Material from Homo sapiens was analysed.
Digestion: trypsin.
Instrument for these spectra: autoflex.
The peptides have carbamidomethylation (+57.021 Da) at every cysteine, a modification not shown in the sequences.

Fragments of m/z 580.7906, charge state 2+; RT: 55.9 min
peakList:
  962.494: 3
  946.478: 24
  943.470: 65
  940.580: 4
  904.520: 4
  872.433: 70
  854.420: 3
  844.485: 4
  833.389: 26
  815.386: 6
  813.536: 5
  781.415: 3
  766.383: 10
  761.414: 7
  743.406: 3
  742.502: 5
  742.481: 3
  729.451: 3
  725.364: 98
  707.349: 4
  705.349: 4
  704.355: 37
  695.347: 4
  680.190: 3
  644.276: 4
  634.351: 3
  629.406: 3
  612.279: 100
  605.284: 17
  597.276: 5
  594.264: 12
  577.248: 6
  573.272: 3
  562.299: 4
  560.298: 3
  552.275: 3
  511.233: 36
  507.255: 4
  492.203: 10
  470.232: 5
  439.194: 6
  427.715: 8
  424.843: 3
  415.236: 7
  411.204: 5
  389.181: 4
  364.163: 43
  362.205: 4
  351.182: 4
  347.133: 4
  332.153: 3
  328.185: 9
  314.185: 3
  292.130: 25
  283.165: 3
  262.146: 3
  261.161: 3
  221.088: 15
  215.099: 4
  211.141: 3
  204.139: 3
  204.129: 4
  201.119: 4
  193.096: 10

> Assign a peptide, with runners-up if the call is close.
{"DVLEVLDDSR": "99%"}

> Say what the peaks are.
b2 at 215.10 | y2 at 262.15 | b3 at 328.19 | y4 at 492.20 | y5 at 605.28 | y6 at 704.36 | b7-H2O at 766.38 | y7-H2O at 815.39 | y7 at 833.39 | y8 at 946.48

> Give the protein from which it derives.
Epidermal growth factor receptor kinase substrate 8-like protein 1 (EPS8L1, Q8TE68), residues 503 to 512.

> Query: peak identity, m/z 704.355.
The peak at m/z 704.355 is assigned to y6, which represents the last 6 residues (VLDDSR), charge 1+.

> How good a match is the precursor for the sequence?
Theoretical m/z = 580.7933, thus error = -4.7 ppm.

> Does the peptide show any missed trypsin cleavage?
Zero.